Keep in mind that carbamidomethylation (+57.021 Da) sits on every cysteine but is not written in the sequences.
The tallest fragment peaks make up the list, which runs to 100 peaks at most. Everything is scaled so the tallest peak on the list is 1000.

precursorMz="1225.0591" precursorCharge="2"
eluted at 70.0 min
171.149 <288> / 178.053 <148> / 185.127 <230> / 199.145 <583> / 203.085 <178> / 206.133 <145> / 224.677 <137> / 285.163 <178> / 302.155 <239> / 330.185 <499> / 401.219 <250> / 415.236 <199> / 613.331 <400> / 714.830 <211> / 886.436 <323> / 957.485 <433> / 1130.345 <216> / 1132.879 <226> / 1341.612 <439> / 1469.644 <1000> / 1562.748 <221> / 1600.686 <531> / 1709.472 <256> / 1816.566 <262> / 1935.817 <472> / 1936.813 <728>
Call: VVMALGDYMGASCHACIGGTNVR[Label:13C(6)15N(4)] [99%]
Modifications: a heavy SILAC label on R23; Formula: C94[13C]6H163N27[15N]4O32S4
Peaks accounted for:
| m/z | ion |
|---|---|
| 171.15 | a2 |
| 185.13 | y1 |
| 199.15 | b2 |
| 203.09 | int(MA) |
| 302.16 | int(VMA) |
| 330.19 | b3 |
| 401.22 | b4 |
| 415.24 | int(VMAL) |
| 613.33 | y6 |
| 886.44 | y8 |
| 957.49 | y9 |
| 1341.61 | y12 |
| 1469.64 | y14 |
| 1600.69 | y15 |
| 1935.82 | y18 |
| 1936.81 | y18 M+1 |

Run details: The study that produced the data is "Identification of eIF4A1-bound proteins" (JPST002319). Sample origin: Homo sapiens. Experimental condition: strain: HEK293; material: cells; extract: streptavidin pulldown; silac mix: light naive cells vs heavy SBP-tagged eIF4A1-expressing cells. The protease here was trypsin. Note that the instrument was Q Exactive.